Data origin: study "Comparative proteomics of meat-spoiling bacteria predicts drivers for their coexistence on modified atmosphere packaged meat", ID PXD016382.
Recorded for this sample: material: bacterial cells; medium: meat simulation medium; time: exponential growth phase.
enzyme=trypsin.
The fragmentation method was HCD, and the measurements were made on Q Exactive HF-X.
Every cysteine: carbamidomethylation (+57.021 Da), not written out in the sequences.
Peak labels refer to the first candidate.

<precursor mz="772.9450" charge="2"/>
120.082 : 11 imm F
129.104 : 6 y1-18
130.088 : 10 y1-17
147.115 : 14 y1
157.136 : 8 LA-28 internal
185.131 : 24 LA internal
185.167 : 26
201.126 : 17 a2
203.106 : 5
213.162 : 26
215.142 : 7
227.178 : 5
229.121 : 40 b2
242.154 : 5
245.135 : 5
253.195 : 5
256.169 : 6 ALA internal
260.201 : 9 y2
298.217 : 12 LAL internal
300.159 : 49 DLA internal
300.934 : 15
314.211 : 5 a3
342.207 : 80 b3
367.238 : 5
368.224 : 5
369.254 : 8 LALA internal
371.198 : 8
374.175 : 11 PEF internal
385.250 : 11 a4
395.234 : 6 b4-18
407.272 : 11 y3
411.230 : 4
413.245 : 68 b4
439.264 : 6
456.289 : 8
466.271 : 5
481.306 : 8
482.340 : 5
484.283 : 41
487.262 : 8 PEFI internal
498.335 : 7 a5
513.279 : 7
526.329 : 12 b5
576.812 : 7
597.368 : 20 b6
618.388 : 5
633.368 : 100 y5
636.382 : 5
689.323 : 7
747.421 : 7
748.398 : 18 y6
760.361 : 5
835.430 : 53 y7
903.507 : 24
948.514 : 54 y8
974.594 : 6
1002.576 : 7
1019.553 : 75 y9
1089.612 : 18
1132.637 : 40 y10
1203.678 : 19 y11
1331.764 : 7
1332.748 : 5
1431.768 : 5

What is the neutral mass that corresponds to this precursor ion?
Mass (neutral) 1543.875 Da, computed as (m/z − 1.00728) × 2.

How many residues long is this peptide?
Residue count: 14.

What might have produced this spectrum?
IDLALALSDPEFIK (prob. 99%)
Further peaks fit a co-eluting peptide: IVEISVGVLMGDAIK/2 at m/z 772.45, with b2 213.162, y7 747.421, y9 903.507, y10 1002.576, y11 1089.612